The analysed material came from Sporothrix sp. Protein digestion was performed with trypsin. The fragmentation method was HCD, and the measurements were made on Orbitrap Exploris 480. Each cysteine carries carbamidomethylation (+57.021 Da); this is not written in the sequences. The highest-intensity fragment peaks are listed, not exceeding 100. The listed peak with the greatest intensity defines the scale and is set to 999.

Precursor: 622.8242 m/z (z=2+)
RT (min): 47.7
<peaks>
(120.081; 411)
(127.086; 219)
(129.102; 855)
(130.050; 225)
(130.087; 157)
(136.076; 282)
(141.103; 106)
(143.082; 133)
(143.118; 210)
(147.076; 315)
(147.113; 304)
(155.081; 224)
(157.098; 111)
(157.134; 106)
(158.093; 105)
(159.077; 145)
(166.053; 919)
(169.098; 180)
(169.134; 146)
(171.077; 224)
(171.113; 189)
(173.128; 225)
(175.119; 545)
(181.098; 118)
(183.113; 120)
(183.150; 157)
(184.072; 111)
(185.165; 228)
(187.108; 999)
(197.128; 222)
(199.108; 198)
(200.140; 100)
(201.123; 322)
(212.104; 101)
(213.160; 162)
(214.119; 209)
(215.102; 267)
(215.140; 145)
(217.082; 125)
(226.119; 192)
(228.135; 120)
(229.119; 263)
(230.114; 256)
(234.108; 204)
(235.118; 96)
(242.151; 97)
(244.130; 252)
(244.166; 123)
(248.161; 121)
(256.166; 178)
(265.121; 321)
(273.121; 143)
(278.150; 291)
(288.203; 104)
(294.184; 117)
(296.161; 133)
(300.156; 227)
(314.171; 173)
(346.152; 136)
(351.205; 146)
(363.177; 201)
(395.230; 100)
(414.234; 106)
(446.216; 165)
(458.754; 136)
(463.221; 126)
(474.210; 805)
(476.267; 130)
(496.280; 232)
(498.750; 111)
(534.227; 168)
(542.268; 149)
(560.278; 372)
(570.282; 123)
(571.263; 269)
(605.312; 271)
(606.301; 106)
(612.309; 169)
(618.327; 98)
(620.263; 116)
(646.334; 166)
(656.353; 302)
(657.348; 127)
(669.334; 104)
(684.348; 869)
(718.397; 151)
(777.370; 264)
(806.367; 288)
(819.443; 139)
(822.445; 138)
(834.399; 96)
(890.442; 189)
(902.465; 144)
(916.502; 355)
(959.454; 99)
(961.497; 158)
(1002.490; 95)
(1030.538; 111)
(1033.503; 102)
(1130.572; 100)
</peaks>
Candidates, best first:
- DVNPTLEEVTK 0.90
Monoisotopic mass: 1243.6296 Da | Matched intensity: 19% | Bonds covered: 8 of 10 | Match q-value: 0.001 | Observed mass: 1243.634 Da
What each peak is: y1-H2O (129.102), y1-NH3 (130.087), y1 (147.113), a2 (187.108), b2 (215.102), y2 (248.161), y8^2 (458.754), y4 (476.267), y5 (605.312), y6 (718.397), y7 (819.443), y8 (916.502), y9 (1030.538)